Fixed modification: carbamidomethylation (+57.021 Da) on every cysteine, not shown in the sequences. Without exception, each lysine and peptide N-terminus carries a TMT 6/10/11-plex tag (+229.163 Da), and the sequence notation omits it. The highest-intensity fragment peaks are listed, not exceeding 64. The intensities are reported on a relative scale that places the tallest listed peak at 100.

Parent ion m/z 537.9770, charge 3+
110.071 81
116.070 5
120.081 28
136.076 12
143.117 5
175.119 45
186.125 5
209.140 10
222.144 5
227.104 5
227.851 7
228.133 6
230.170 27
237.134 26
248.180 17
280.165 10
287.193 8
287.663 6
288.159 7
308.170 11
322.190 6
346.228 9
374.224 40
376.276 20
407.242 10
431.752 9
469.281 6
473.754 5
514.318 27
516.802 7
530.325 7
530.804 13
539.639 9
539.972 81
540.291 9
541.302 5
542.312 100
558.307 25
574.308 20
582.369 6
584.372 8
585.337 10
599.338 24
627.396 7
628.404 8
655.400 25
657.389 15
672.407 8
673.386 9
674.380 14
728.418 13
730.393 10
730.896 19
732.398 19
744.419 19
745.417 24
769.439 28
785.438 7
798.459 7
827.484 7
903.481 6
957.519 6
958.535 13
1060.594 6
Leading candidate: GSPAINVAVH(ox)VFR
Assignment confidence: 0.65
Runners-up: other, probability 0.35
Neutral mass: 1610.909 Da
Annotated peaks:
175.119  y1
322.190  y2
574.308  y4
287.663  y4²⁺
673.386  y5
744.419  y6
957.519  y8
287.193  b1
374.224  b2
542.312  b4
655.400  b5
769.439  b6
346.228  a2
514.318  a4
228.133  int(IN)
110.071  immonium H
120.081  immonium F
230.170  intact tag

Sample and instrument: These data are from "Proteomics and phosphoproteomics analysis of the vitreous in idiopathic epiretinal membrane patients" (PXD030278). Origin (species): Homo sapiens. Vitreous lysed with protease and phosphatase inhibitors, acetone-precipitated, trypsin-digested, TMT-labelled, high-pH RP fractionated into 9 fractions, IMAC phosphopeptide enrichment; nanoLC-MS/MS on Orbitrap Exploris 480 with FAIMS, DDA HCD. Sample conditions: material: vitreous humor. Proteins were subjected to digestion with trypsin. Precursors were fragmented using HCD; instrument: Orbitrap Exploris 480.